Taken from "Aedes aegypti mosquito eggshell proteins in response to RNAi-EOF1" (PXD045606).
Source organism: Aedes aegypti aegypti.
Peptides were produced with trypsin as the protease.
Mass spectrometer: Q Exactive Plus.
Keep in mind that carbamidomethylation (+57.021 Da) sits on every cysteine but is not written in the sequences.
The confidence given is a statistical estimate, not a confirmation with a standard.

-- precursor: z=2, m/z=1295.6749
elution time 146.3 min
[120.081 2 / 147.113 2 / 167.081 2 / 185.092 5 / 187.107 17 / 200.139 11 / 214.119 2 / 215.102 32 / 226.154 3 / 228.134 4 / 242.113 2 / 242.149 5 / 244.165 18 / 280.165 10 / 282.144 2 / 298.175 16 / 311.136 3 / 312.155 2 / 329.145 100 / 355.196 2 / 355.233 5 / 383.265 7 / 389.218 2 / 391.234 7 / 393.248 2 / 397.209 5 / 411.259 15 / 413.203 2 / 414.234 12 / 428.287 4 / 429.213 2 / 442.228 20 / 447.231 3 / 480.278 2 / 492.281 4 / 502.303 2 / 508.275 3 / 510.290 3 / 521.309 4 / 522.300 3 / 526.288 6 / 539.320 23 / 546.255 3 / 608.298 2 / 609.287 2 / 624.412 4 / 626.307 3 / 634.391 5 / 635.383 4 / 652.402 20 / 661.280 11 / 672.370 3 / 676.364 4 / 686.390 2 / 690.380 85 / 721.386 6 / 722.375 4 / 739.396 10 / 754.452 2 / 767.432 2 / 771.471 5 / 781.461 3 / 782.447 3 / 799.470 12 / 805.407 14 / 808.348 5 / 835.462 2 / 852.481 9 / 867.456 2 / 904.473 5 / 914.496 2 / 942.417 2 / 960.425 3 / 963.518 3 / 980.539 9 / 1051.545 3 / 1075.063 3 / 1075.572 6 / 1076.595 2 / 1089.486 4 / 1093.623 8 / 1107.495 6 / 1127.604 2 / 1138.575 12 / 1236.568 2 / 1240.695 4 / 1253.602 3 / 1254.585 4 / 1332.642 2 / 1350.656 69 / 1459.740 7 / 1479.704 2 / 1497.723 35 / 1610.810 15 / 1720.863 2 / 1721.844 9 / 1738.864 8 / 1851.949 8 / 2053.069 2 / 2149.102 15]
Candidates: {"DVNIPSLLQLFPDSFVDPTTFPK": 0.99}
PTMs: none; Calculated mass: 2589.3367 Da; Intensity explained: 84%; Order not shown by the fragments: D1-V2, P5-S6, P18-T19
Peaks accounted for:
| m/z | ion |
|---|---|
| 147.113 | y1 |
| 244.165 | y2 |
| 391.234 | y3 |
| 492.281 | y4 |
| 690.380 | y6 |
| 805.407 | y7 |
| 904.473 | y8 |
| 1051.545 | y9 |
| 1138.575 | y10 |
| 1253.602 | y11 |
| 1350.656 | y12 |
| 1497.723 | y13 |
| 1610.810 | y14 |
| 1738.864 | y15 |
| 1851.949 | y16 |
| 2149.102 | y19 |
| 1075.063 | y19(2+) |
| 215.102 | b2 |
| 329.145 | b3 |
| 442.228 | b4 |
| 626.307 | b6 |
| 739.396 | b7 |
| 852.481 | b8 |
| 980.539 | b9 |
| 1093.623 | b10 |
| 1240.695 | b11 |
| 226.154 | y2-H2O |
| 672.370 | y6-H2O |
| 1236.568 | y11-NH3 |
| 1332.642 | y12-H2O |
| 1479.704 | y13-H2O |
| 1720.863 | y15-H2O |
| 1721.844 | y15-NH3 |
| 311.136 | b3-H2O |
| 608.298 | b6-H2O |
| 609.287 | b6-NH3 |
| 721.386 | b7-H2O |
| 722.375 | b7-NH3 |
| 835.462 | b8-NH3 |
| 963.518 | b9-NH3 |
| 1076.595 | b10-NH3 |
| 187.107 | a2 |
| 414.234 | a4 |
| 167.081 | internal PS-H2O |
| 185.092 | internal PS |
| 200.139 | internal NI-CO |
| 214.119 | internal VN |
| 228.134 | internal NI |
| 242.149 | internal LQ |
| 280.165 | internal IPS-H2O |
| 298.175 | internal IPS |
| 312.155 | internal VDP |
| 355.233 | internal LLQ |
| 389.218 | internal QLF |
| 411.259 | internal IPSL |
| 413.203 | internal VDPT |
| 502.303 | internal LQLF |
| 539.320 | internal PSLLQ |
| 546.255 | internal PDSFV |
| 652.402 | internal PSLLQL |
| 661.280 | internal PDSFVD |
| 120.081 | imm. F |
| 1075.572 | y19(2+) M+1 |